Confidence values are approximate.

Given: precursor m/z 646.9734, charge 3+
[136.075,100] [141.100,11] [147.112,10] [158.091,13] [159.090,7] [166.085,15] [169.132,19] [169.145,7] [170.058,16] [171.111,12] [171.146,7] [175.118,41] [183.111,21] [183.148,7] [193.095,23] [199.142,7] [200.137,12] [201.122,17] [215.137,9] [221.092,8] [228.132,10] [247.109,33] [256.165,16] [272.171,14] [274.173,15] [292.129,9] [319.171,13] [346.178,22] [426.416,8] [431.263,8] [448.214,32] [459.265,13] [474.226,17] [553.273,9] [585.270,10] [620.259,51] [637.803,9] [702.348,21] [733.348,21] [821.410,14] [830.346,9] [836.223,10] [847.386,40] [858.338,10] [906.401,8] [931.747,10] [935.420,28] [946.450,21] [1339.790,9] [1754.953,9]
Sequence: VM[Oxidation]VINEYQVNLGDESGR, probability 0.99
Modifications: oxidation on M2
Molecular formula: C81H131N23O30S
Theoretical neutral mass: 1937.9153 Da
Error: -8.7 ppm
Bonds covered: 11 of 16
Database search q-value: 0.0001
Observed mass: 1937.898 Da
Residues the ladder does not order: V1-M2, N5-E6, Y7-Q8, G12-D13, S15-G16
Annotation: 175.118 is y1 | 319.171 is y3 | 448.214 is y4 | 620.259 is y6 | 733.348 is y7 | 847.386 is y8 | 946.450 is y9 | 247.109 is b2 | 346.178 is b3 | 459.265 is b4 | 702.348 is b6 | 158.091 is y1-NH3 | 183.111 is b2-CH4SO | 431.263 is a4 | 171.111 is internal LG | 200.137 is internal IN-CO | 228.132 is internal IN | 292.129 is internal YQ | 136.075 is imm Y

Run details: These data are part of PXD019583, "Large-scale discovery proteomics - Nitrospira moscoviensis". Sample species: Nitrospira moscoviensis. The sample: run type: fraction series; strain: M-1; genome: NZ_CP011801.1; material: cells; medium: NOB mineral salts medium with nitrite; setting: membrane bioreactor, steady state; extract: soluble protein fraction, high pH reversed-phase fractionated; fraction: high pH fraction 4. The proteins underwent trypsin digestion. The instrument was Q Exactive.